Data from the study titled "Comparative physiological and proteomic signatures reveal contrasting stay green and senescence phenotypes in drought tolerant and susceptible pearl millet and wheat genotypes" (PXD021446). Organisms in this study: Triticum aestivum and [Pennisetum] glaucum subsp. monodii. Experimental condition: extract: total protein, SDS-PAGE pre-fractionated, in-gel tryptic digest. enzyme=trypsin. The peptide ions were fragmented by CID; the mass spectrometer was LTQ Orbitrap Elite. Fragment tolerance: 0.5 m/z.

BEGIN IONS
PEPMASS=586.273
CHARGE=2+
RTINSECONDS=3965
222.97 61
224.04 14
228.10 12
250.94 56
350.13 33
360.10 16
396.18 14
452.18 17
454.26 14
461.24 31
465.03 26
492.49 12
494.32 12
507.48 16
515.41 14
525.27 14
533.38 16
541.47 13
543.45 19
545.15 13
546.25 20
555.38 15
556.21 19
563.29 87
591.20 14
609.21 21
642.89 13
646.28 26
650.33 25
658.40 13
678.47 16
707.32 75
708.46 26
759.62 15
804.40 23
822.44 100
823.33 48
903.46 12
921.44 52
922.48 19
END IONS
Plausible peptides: {"SYVDGSPSFGR": "almost certain"}
Mods: none | Molecular formula: C51H74N14O18 | Share of listed intensity explained: 66% | Backbone bonds with an ion: 5 of 10 | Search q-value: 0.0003 | Observed mass: 1170.531 Da
Fragment matches:
m/z 563.29: y5
m/z 650.33: y6
m/z 707.32: y7
m/z 822.44: y8
m/z 921.44: y9
m/z 461.24: y9²⁺
m/z 250.94: b2
m/z 350.13: b3
m/z 465.03: b4
m/z 609.21: b6
m/z 546.25: y5-NH3
m/z 591.20: b6-H2O
m/z 222.97: a2
m/z 708.46: y7 isotope
m/z 823.33: y8 isotope
m/z 922.48: y9 isotope